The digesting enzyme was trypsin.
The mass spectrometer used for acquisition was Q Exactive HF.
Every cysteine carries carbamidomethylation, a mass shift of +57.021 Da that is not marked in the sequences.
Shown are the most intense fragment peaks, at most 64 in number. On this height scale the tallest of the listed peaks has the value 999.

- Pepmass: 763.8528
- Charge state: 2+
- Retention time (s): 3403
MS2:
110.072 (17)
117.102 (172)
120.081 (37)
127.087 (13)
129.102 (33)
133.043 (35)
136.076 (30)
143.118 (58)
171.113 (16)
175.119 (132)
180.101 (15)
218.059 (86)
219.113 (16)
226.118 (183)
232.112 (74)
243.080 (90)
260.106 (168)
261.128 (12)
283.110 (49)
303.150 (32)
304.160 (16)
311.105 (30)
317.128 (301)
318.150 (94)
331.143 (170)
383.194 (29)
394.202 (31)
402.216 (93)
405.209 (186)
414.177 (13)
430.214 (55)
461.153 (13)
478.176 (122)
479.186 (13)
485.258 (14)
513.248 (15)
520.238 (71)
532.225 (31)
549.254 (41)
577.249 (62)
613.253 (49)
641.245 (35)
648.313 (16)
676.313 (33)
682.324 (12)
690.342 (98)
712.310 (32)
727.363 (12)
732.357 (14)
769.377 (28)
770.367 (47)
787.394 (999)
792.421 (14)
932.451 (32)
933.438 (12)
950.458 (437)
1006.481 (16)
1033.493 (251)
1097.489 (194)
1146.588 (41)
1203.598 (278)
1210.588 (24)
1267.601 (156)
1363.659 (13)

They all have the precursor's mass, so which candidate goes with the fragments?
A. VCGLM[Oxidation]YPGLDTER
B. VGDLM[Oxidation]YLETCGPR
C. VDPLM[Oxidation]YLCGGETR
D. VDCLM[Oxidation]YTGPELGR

A
b and y ions matched to peaks: 16 for A, 1 for B, 2 for C and 2 for D.

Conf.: high, 99%
Ion assignments: 133.04 -> immonium C(cam), 136.08 -> immonium Y, 143.12 -> GL-28 internal, 171.11 -> GL internal, 175.12 -> y1, 218.06 -> CG internal, 232.11 -> a2, 260.11 -> b2, 261.13 -> LM[Oxidation] internal, 283.11 -> M[Oxidation]Y-28 internal, 304.16 -> y2, 311.11 -> M[Oxidation]Y internal, 317.13 -> b3, 318.15 -> GLM[Oxidation] internal, 331.14 -> CGL internal, 383.19 -> PGLD internal, 394.20 -> y7^2, 402.22 -> a4, 405.21 -> y3, 430.21 -> b4, 478.18 -> CGLM[Oxidation] internal, 513.25 -> b5-64, 520.24 -> y4, 549.25 -> y9^2, 577.25 -> b5, 676.31 -> b6-64, 690.34 -> y6, 769.38 -> y7-18, 770.37 -> y7-17, 787.39 -> y7, 932.45 -> y8-18, 933.44 -> y8-17, 950.46 -> y8, 1033.49 -> y9-64, 1097.49 -> y9, 1203.60 -> y11-64, 1210.59 -> y10, 1267.60 -> y11